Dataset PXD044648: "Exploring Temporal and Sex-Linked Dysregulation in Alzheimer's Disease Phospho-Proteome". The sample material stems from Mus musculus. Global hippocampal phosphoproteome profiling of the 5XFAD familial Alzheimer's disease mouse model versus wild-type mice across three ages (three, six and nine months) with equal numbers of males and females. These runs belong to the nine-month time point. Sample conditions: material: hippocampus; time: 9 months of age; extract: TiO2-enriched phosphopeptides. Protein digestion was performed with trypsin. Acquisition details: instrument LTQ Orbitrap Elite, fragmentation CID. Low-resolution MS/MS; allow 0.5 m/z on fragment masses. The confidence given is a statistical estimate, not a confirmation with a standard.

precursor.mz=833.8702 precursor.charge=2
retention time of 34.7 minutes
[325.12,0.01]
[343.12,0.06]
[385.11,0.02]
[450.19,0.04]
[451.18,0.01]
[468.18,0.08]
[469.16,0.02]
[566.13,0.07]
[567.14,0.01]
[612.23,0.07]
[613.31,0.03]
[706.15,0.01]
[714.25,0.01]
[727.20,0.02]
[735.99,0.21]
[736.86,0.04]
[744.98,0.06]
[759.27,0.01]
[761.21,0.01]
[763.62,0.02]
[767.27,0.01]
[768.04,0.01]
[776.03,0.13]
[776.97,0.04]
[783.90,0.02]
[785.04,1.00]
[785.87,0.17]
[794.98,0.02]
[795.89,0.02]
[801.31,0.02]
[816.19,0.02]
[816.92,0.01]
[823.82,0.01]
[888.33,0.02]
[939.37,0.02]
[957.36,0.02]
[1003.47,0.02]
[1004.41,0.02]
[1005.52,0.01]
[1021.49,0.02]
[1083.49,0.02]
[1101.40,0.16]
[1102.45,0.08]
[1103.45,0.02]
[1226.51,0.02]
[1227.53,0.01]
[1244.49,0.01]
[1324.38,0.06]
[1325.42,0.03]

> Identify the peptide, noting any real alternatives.
AANKT[Phospho]PPKS[Phospho]PGDPAR
Conf.: very high, 99%
Also possible: -

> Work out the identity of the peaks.
ion	m/z
y3	343.12
b5-H3PO4	468.18
b5-H3PO4 isotope	469.16
b5	566.13
b5 isotope	567.14
y6	612.23
y6 isotope	613.31
prec-H3PO4++	785.04
b8	888.33
b9-H3PO4	957.36
y10-H3PO4	1003.47
y10	1101.40
y10 isotope	1102.45
b12-H3PO4	1226.51
b12-H3PO4 isotope	1227.53
b12	1324.38
b12 isotope	1325.42

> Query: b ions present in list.
b5, b8 and b12.

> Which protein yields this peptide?
Tubulin polymerization-promoting protein (Tppp, Q7TQD2), residues 11 to 25.